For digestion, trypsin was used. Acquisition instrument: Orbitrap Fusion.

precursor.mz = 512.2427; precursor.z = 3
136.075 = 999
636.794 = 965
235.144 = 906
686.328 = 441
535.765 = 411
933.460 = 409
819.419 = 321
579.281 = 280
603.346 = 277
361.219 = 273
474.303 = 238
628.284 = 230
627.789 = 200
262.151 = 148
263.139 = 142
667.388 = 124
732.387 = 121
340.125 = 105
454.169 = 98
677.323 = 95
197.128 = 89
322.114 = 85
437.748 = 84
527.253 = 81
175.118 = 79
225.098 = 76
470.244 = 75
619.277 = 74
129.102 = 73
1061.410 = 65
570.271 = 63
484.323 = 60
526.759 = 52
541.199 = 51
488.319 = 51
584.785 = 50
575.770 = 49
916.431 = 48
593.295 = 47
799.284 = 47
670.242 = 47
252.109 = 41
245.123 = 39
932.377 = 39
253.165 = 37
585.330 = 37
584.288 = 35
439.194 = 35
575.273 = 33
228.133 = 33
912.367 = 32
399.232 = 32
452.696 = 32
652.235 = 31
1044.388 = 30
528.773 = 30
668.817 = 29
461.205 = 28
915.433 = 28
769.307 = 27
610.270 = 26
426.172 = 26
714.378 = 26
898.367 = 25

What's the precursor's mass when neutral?
The neutral mass is 1533.706 Da, from (m/z − 1.00728) × 3.

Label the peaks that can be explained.
175.118: y1 +R
262.151: y2 +S
361.219: y3 +V
474.303: y4 +L
603.346: y5 +E
732.387: y6 +E
819.419: y7 +S
933.460: y8 +N
535.765: y9^2+ +H
579.281: y10^2+ +S
636.794: y11^2+ +D
686.328: y12^2+ +V
263.139: b2 +YV
932.377: b8
1061.410: b9 +E
245.123: y2-17
585.330: y5-18
714.378: y6-18
916.431: y8-17
526.759: y9-18^2+
527.253: y9-17^2+
570.271: y10-18^2+
627.789: y11-18^2+
677.323: y12-18^2+
1044.388: b9-17
628.284: b11-18^2+
235.144: a2
225.098: int SH
252.109: int HN
322.114: int DSH-18
340.125: int DSH
426.172: int SHNS
439.194: int VDSH
454.169: int DSHN
136.075: immonium Y

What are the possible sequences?
- YVDSHNSEELVSR (prob. 0.99)